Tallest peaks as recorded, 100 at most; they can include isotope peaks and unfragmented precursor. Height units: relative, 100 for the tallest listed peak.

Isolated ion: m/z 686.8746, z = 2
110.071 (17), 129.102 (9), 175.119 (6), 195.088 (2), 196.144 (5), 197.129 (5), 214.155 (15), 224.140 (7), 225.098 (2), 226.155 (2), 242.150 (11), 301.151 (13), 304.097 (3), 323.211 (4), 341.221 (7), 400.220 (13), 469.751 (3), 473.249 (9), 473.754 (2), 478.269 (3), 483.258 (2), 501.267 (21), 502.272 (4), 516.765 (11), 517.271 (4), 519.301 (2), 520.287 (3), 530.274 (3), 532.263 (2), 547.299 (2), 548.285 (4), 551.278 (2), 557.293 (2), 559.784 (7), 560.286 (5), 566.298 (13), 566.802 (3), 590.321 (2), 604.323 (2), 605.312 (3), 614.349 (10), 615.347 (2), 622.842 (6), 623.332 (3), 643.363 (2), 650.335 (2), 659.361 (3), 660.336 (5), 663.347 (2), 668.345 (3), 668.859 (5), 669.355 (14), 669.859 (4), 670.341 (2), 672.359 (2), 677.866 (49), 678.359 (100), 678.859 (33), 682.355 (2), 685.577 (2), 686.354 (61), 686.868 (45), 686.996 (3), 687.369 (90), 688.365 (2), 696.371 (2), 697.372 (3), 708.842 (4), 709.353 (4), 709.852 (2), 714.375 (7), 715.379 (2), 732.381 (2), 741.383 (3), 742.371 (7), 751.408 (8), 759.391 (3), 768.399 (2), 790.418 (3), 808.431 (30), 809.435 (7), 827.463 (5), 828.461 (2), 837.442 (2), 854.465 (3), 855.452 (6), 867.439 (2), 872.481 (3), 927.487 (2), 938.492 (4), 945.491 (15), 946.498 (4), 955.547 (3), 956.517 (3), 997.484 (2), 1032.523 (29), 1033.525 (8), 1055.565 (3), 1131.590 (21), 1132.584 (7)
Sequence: QLVSHGHITVN[Ammonia-loss]GK
Confidence: leaning, 70%
Other possibilities: something unlisted [doubtful, 30%]
Measured neutral mass: 1371.735 Da
Peak labels: 110.071 = immonium H, 129.102 = y1-H2O, 195.088 = int HG, 214.155 = a2, 224.140 = b2-H2O, 225.098 = int SH, 242.150 = b2, 301.151 = y3, 323.211 = b3-H2O, 341.221 = b3, 400.220 = y4, 473.249 = y9++, 473.754 = y9++ M+1, 483.258 = y5-H2O, 501.267 = y5, 502.272 = y5 M+1, 516.765 = y10++, 517.271 = y10++ M+1, 547.299 = b5-H2O, 548.285 = b5-NH3, 557.293 = y11-H2O++, 566.298 = y11++, 566.802 = y11++ M+1, 604.323 = b6-H2O, 614.349 = y6, 615.347 = y6 M+1, 622.842 = y12++, 677.866 = precursor-H2O++, 678.359 = precursor-NH3++, 678.859 = precursor-NH3++ M+1, 686.868 = precursor++, 741.383 = b7-H2O, 742.371 = b7-NH3, 751.408 = y7, 759.391 = b7, 790.418 = y8-H2O, 808.431 = y8, 809.435 = y8 M+1, 854.465 = b8-H2O, 855.452 = b8-NH3, 872.481 = b8, 927.487 = y9-H2O, 945.491 = y9, 946.498 = y9 M+1, 1032.523 = y10, 1033.525 = y10 M+1, 1055.565 = b10-NH3, 1131.590 = y11, 1132.584 = y11 M+1

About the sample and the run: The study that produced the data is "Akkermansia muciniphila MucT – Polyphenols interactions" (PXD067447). Organism(s): Akkermansia muciniphila ATCC BAA-835. Proteolytic enzyme: trypsin. Recorded with HCD fragmentation (instrument: Orbitrap Exploris 480).